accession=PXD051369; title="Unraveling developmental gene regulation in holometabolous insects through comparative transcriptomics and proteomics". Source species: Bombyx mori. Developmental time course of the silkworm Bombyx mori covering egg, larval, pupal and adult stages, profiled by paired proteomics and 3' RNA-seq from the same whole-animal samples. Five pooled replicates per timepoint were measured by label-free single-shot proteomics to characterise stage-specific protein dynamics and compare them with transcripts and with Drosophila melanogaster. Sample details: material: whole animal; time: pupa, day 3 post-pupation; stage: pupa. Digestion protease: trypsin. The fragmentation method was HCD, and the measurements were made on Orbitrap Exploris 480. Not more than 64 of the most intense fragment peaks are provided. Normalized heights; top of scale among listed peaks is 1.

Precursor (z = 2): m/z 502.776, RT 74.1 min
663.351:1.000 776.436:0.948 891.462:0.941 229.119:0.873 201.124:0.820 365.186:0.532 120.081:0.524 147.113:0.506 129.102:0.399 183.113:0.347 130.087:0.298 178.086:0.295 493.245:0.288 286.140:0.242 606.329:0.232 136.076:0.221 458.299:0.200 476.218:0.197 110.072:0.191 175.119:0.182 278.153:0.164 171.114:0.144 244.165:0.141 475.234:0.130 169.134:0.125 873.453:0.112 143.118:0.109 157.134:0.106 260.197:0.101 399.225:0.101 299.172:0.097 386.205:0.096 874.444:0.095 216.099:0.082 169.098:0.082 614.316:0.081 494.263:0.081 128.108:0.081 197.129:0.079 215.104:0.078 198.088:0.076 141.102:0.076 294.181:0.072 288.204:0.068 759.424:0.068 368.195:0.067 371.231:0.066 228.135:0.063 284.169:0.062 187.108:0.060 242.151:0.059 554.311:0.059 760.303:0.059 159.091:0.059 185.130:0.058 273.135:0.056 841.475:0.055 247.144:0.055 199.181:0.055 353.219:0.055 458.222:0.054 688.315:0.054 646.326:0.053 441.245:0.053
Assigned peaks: {"y1 +K": 147.11, "y2 +M": 278.15, "y3 +S": 365.19, "y4 +Q": 493.25, "y5 +L": 606.33, "y6 +G": 663.35, "y7 +L": 776.44, "y8 +D": 891.46, "b2 +ID": 229.12, "b4 +LG": 399.23, "y1-H2O": 129.10, "y1-NH3": 130.09, "y4-H2O": 475.23, "y4-NH3": 476.22, "y6-NH3": 646.33, "y8-H2O": 873.45, "y8-NH3": 874.44, "a2": 201.12, "a4": 371.23, "p-NH3^2": 494.26, "int(LG-CO)": 143.12, "int(LG)": 171.11, "int(QS-H2O)": 198.09, "int(QS)": 216.10, "int(LQ)": 242.15, "int(DLG)": 286.14, "int(GLQ)": 299.17, "int(GLQS)": 386.21}
Sequences that fit:
  IDLGLQSMK (prob. 99%)
Modified residues: none
Elemental formula: C43H77N11O14S
Explained intensity: 68%
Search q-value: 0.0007
Measured neutral mass: 1003.537 Da